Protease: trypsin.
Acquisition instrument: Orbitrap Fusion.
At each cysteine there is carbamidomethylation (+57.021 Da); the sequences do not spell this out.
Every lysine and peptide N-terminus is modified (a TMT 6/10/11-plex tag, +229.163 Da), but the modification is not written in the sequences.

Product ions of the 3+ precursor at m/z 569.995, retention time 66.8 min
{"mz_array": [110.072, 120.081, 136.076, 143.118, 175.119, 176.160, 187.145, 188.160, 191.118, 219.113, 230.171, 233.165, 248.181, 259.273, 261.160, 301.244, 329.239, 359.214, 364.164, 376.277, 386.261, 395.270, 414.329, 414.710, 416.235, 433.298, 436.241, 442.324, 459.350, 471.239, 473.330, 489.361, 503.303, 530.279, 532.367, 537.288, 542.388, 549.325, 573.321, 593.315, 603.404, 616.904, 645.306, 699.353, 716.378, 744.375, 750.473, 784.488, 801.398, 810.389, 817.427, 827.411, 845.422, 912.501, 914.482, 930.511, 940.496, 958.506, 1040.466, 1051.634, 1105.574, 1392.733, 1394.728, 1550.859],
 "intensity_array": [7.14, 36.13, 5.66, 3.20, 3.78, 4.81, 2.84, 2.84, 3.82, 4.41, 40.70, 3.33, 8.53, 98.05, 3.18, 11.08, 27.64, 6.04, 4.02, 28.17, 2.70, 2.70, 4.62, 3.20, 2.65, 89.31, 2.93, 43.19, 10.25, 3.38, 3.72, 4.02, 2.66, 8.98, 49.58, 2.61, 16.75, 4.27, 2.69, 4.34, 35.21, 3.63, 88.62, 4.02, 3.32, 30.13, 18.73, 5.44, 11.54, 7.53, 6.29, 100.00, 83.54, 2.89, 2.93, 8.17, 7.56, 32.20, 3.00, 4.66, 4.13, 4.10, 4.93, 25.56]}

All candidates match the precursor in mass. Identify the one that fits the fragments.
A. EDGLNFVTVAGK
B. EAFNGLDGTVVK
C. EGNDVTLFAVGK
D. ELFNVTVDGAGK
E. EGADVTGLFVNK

C

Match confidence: 99%
Explained peaks: 120.081 = Imm-F; 191.118 = int FA-CO; 219.113 = int FA; 230.171 = whole tag; 233.165 = int LF-CO; 261.160 = int LF; 359.214 = b1; 376.277 = y1; 416.235 = b2; 433.298 = y2; 530.279 = b3; 532.367 = y3; 603.404 = y4; 645.306 = b4; 716.378 = a5; 744.375 = b5; 750.473 = y5; 817.427 = a6; 827.411 = b6-H2O; 845.422 = b6; 930.511 = a7; 940.496 = b7-H2O; 958.506 = b7; 1105.574 = b8